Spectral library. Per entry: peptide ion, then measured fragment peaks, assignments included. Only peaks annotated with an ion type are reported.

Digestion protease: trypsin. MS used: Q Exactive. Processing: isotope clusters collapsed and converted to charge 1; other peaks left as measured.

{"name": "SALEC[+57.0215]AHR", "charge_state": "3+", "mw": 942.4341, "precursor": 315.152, "m_z": [102.055, 110.071, 131.081, 133.042, 159.075, 175.118, 312.176, 366.187, 543.241, 654.273, 672.282, 785.365], "i": [10.83, 71.25, 100.00, 6.97, 19.49, 63.43, 20.18, 7.32, 64.48, 20.83, 44.07, 7.51], "ion": ["immonium E", "immonium H", "a2+", "immonium C(cam)", "b2+", "y1+", "y2+", "y3-NH3+", "y4+", "y5-H2O+", "y5+", "y6+"]}
Match probability: 99%

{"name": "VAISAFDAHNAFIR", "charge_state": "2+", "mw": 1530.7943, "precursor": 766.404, "m_z": [110.071, 120.081, 143.118, 157.133, 159.076, 171.112, 175.119, 183.113, 185.128, 191.118, 201.123, 219.113, 254.149, 272.158, 284.197, 288.202, 506.307, 620.352, 757.405, 828.447, 943.472, 1090.537, 1161.573, 1248.604, 1361.689], "i": [42.29, 100.00, 32.18, 12.71, 10.31, 58.15, 27.93, 8.13, 8.65, 21.81, 20.29, 16.24, 18.73, 9.80, 7.98, 9.72, 8.55, 27.12, 36.99, 50.15, 21.44, 50.98, 12.57, 68.46, 16.81], "ion": ["immonium H", "immonium F", "a2+", "int. AI-CO", "int. SA", "b2+", "y1+", "int. IS-H2O", "int. AI", "int. AF-CO", "int. IS", "int. AF", "int. AIS-H2O", "int. AIS", "b3+", "y2+", "y4+", "y5+", "y6+", "y7+", "y8+", "y9+", "y10+", "y11+", "y12+"]}
Match probability: 99%

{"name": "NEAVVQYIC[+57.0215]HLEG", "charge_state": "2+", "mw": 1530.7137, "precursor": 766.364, "m_z": [102.055, 110.071, 136.075, 171.113, 216.097, 226.082, 227.066, 228.134, 244.092, 251.149, 287.134, 297.118, 298.099, 315.129, 386.201, 391.195, 397.169, 411.181, 414.197, 455.223, 540.224, 615.254, 728.341, 891.404, 1002.433, 1118.537], "i": [5.98, 18.52, 7.44, 6.72, 18.77, 13.35, 5.73, 6.43, 93.26, 9.19, 4.76, 5.65, 22.92, 100.00, 4.96, 3.51, 3.94, 11.54, 18.87, 9.84, 3.65, 13.18, 5.39, 6.26, 6.97, 6.93], "ion": ["immonium E", "immonium H", "immonium Y", "int. AV", "a2+", "b2-H2O+", "b2-NH3+", "int. VQ", "b2+", "int. HL", "a3+", "b3-H2O+", "b3-NH3+", "b3+", "a4+", "int. VQY", "b4-NH3+", "int. IC[+57.0215]H", "b4+", "y4+", "int. C[+57.0215]HLE", "y5+", "y6+", "y7+", "y8-NH3+", "y9+"]}
Match probability: 99%

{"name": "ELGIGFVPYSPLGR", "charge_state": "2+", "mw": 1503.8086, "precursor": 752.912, "m_z": [120.081, 136.075, 143.117, 171.112, 175.119, 177.102, 197.127, 205.096, 215.138, 225.122, 228.133, 243.132, 282.144, 300.154, 395.225, 425.248, 442.274, 452.248, 529.307, 692.365, 789.422, 888.490, 1035.555, 1092.579, 1262.679], "i": [19.87, 9.28, 14.48, 4.34, 4.64, 3.72, 5.71, 4.39, 13.28, 19.80, 4.30, 5.82, 3.80, 15.64, 9.27, 4.51, 8.12, 14.44, 5.05, 3.12, 100.00, 19.09, 9.62, 35.06, 3.18], "ion": ["immonium F", "immonium Y", "int. LG-CO", "int. LG", "y1+", "int. GF-CO", "int. VP", "int. GF", "a2+", "b2-H2O+", "int. GIG", "b2+", "b3-H2O+", "b3+", "b4-H2O+", "y4-NH3+", "y4+", "b5-H2O+", "y5+", "y6+", "y7+", "y8+", "y9+", "y10+", "y12+"]}
Match probability: 99%

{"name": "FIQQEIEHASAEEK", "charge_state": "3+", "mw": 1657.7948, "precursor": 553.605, "m_z": [101.071, 102.055, 110.071, 120.081, 129.102, 130.086, 147.112, 159.076, 209.104, 233.164, 258.144, 261.159, 276.154, 387.184, 562.756, 563.263, 634.304, 771.354, 900.392, 1252.568, 1381.620], "i": [10.33, 4.56, 14.28, 100.00, 17.47, 13.05, 11.40, 4.49, 3.43, 61.04, 15.83, 7.59, 14.33, 6.57, 2.67, 8.28, 14.00, 6.00, 6.59, 11.52, 25.54], "ion": ["immonium Q", "immonium E", "immonium H", "immonium F", "y1-H2O+", "y1-NH3+", "y1+", "int. AS", "int. HA", "a2+", "y2-H2O+", "b2+", "y2+", "y3-H2O+", "y10-H2O++", "y5+", "y6+", "y7+", "y8+", "y11-H2O+", "y12-NH3+"]}
Match probability: 99%

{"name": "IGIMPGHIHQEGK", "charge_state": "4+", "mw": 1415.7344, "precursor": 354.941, "m_z": [104.053, 110.071, 129.102, 130.086, 143.117, 147.112, 171.112, 186.123, 195.087, 204.133, 223.154, 251.149, 266.124, 292.139, 308.171, 315.165, 333.174, 334.840, 379.204, 405.223, 443.222, 444.205, 461.233, 542.277, 580.278, 598.288, 711.371, 848.430, 905.454, 984.492, 1002.505, 1133.542], "i": [50.78, 45.87, 23.12, 8.61, 100.00, 8.46, 25.46, 5.91, 10.84, 19.95, 6.12, 9.53, 8.50, 22.25, 3.85, 8.90, 4.82, 4.66, 3.74, 6.30, 4.44, 10.17, 7.19, 4.42, 3.82, 25.42, 11.35, 18.03, 16.74, 5.56, 48.00, 9.26], "ion": ["immonium M", "immonium H", "y1-H2O+", "y1-NH3+", "a2+", "y1+", "b2+", "y2-H2O+", "int. GH", "y2+", "int. HI-CO", "int. HI", "int. HQ", "int. PGH", "int. GHI", "y3-H2O+", "y3+", "y9+++", "int. IHQ", "int. PGHI", "y4-H2O+", "y4-NH3+", "y4+", "int. PGHIH", "y5-H2O+", "y5+", "y6+", "y7+", "y8+", "y9-H2O+", "y9+", "y10+"]}
Match probability: 99%